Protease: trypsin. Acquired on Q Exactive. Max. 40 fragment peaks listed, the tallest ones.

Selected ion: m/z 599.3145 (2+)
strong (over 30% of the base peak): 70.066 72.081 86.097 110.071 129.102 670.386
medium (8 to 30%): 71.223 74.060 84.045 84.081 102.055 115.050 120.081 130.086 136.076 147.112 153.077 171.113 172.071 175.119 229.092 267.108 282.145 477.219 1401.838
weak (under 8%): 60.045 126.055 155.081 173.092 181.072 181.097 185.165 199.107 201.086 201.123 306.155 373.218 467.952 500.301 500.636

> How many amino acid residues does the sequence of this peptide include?
Length: 12 residues.

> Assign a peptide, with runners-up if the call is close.
[Carbamyl]-AGGPTTPLSPTR [0.85] or something else [0.15]

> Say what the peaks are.
60.045 imm. S | 70.066 imm. P | 74.060 imm. T | 86.097 imm. L/I | 115.050 b1+ | 155.081 int(GP) | 171.113 int(PT-CO) | 172.071 b2+ | 175.119 y1+ | 181.097 int(PT-H2O) | 199.107 int(PT) | 201.123 int(LS) | 229.092 b3+ | 373.218 y3+ | 670.386 y6+

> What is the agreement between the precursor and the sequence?
The theoretical value, m/z 599.3148, yields a relative error of -0.4 ppm.